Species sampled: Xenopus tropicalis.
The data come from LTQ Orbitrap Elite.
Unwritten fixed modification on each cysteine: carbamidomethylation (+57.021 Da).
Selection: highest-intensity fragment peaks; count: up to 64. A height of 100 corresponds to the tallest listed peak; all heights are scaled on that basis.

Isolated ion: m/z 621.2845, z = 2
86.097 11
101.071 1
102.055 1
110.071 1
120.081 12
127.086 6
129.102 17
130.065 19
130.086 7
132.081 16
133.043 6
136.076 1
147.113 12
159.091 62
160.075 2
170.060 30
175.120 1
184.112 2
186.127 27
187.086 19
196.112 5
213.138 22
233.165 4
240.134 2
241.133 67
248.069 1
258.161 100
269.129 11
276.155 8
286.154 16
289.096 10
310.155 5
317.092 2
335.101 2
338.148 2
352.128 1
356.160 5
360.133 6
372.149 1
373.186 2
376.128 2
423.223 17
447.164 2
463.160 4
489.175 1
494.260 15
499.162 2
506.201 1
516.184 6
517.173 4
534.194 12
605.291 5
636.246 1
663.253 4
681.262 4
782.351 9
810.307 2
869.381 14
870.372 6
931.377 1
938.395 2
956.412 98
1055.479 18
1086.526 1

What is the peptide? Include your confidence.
{"WVSSCQAFEK": "99%"}

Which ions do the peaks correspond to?
258.161 a2+, 956.412 y8+, 159.091 imm W, 1055.479 y9+, 129.102 y1-H2O+, 423.223 y3+, 286.154 b2+, 494.260 y4+, 869.381 y7+, 120.081 imm F, 147.113 y1+, 289.096 int(CQ), 782.351 y6+, 276.155 y2+, 130.086 y1-NH3+, 870.372 y7+ iso1, 133.043 imm C(cam), 360.133 int(CQA), 605.291 y5-NH3+, 463.160 int(SSCQ), 373.186 b3+, 938.395 y8-H2O+, 335.101 int(SSC), 376.128 int(SCQ), 447.164 int(SCQA), 317.092 int(SSC-H2O), 101.071 imm Q, 102.055 imm E, 248.069 int(SC)

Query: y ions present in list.
y1, y2, y3, y4, y6, y7, y8 and y9.

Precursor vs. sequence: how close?
The deviation from the calculated m/z of 621.2846 is -0.2 ppm.